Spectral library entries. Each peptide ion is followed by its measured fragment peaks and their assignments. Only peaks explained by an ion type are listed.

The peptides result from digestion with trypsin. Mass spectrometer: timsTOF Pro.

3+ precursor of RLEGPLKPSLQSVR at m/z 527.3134
361.2213 6 y3
382.2081 12 b3-NH3
393.7293 4 y7 2+
399.2334 11 b3
428.2617 6 a4
439.2281 5 b4-NH3
449.2661 4 y8-NH3 2+
456.2563 43 b4
489.2787 18 y4
602.3632 22 y5
638.3975 100 a6
649.3655 10 b6-NH3
666.3890 17 b6
689.3949 54 y6
769.4167 7 y7-NH3
777.4583 10 b7-NH3
786.4428 84 y7
794.4863 21 b7
Estimated confidence: very strong

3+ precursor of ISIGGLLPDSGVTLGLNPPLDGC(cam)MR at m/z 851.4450
341.2178 1 int. IGGL
410.2375 4 b5-H2O
428.2498 1 b5
523.2100 3 y4
523.3231 12 b6-H2O
541.3343 10 b6
626.4224 4 a7
636.4080 9 b7-H2O
638.2378 4 y5
654.4173 19 b7
671.8337 2 y12 2+
848.3740 25 y7
866.4911 1 b9
941.4417 5 y18-NH3 2+
945.4244 100 y8
953.5248 2 b10
1041.4495 2 y9-H2O
1059.4641 22 y9
1109.6230 2 b12
1192.6504 2 b13-H2O
1210.6646 3 b13
1305.7307 4 b14-H2O
1380.7719 11 b15
1493.8524 4 b16
1607.8831 2 b17
1898.9049 11 y18
2012.0000 5 y19
Estimated confidence: very strong

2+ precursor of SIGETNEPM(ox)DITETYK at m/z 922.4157
244.0915 5 int. NE
402.1617 5 int. GETN
411.2202 12 y3
470.2228 12 b5-H2O
488.2318 5 b5
540.2639 5 y4
557.2595 18 y9 2+
584.2585 13 b6-H2O
641.3121 25 y5
713.3109 18 b7-H2O
714.2975 14 b7-NH3
731.3201 29 b7
828.3724 4 b8
913.4183 18 p-H2O 2+
1049.5095 4 y9-CH4SO
1113.5112 100 y9
1203.5262 5 b11
1242.5687 6 y10
1356.5978 3 y11
1439.6484 13 y12-H2O
1457.6438 29 y12
1643.7020 39 y14
1843.8267 98 p
Estimated confidence: very strong